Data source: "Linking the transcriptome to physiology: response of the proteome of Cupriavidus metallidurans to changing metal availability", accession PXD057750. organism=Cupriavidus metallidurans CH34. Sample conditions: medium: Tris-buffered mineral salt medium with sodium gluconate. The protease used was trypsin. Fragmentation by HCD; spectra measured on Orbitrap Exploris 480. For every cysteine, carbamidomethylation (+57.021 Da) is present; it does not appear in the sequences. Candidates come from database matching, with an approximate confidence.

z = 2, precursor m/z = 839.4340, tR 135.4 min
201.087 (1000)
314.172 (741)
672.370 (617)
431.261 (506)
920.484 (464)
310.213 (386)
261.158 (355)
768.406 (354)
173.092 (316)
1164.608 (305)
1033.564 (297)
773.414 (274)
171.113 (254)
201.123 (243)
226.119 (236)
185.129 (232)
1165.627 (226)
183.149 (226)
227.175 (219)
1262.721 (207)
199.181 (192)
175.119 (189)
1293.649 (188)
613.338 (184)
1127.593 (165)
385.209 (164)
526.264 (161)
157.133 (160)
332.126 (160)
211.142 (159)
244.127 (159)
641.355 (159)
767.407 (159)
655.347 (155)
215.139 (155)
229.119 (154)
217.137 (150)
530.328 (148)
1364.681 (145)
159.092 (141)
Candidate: AELAEMLFDQVGLNK
Certainty: highly likely, 90%
Mods: none
Monoisotopic mass: 1676.8444 Da
Precursor error: +5.4 ppm
Matched intensity: 56%
Bond coverage: 10 of 14
From protein: Integration host factor subunit alpha (ihfA, Q1LP74)
Organism: Cupriavidus metallidurans
Order not fixed by the main ion series: A1-E2, D9-Q10, G12-L13, N14-K15
Fragment ions:
201.087 (1000) "b2"
314.172 (741) "b3"
672.370 (617) "none"
431.261 (506) "y4"
920.484 (464) "y8"
310.213 (386) "none"
261.158 (355) "y2"
768.406 (354) "none"
173.092 (316) "a2"
1164.608 (305) "y10"
1033.564 (297) "y9"
773.414 (274) "y7"
171.113 (254) "int. GL"
201.123 (243) "none"
226.119 (236) "none"
185.129 (232) "int. LA"
1165.627 (226) "none"
183.149 (226) "none"
227.175 (219) "none"
1262.721 (207) "none"
199.181 (192) "none"
175.119 (189) "none"
1293.649 (188) "y11"
613.338 (184) "none"
1127.593 (165) "none"
385.209 (164) "b4"
526.264 (161) "none"
157.133 (160) "int. LA-CO"
332.126 (160) "int. AEM"
211.142 (159) "none"
244.127 (159) "y2-NH3"
641.355 (159) "y6-NH3"
767.407 (159) "none"
655.347 (155) "none"
215.139 (155) "none"
229.119 (154) "none"
217.137 (150) "none"
530.328 (148) "y5"
1364.681 (145) "y12"
159.092 (141) "none"